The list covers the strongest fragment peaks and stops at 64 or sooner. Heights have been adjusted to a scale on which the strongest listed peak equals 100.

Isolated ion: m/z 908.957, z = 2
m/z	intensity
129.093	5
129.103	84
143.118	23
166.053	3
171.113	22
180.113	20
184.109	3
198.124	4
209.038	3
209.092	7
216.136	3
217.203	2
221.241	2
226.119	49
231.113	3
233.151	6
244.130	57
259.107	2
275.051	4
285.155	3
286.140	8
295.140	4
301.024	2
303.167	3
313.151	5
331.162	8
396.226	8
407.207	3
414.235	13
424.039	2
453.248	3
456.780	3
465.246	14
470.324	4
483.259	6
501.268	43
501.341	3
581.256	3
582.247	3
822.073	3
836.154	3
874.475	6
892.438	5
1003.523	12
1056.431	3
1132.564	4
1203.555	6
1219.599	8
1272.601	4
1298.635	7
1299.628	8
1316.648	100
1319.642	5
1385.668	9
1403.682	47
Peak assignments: 233.15 y2 +TL; 874.48 y10; 1003.52 y11 +E; 1132.56 y12 +E; 1219.60 y13 +S; 1316.65 y14 +P; 1403.68 y15 +S; 171.11 b2 +GL; 286.14 b3 +D; 414.24 b4 +K; 501.27 b5 +S; 1298.64 y14-H2O; 1299.63 y14-NH3; 1385.67 y15-H2O; 396.23 b4-H2O; 483.26 b5-H2O; 143.12 a2; 198.12 KS-H2O internal; 216.14 KS internal; 244.13 DK internal; 259.11 GSGG internal; 285.16 VGAG internal; 313.15 DKS-H2O internal; 331.16 DKS internal
Best candidate: GLDKSPSEERVGAGSGGTL
Match confidence: almost certain
Molecular formula: C74H125N23O30; Intensity explained: 61%; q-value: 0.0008; Organism: Nitrospira moscoviensis; Precursor neutral mass: 1815.899 Da; Peptide ends: one end was not made by the enzyme; Order not fixed by the main ion series: G1-L2, R10-G17, T18-L19

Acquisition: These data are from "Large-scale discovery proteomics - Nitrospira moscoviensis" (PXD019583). Taxon: Nitrospira moscoviensis. The sample: strain: M-1; genome: NZ_CP011801.1; material: cells; medium: NOB mineral salts medium with nitrite; setting: membrane bioreactor, steady state; extract: membrane protein fraction (DDM solubilised). Protein cleavage by chymotrypsin. The instrument used was Q Exactive.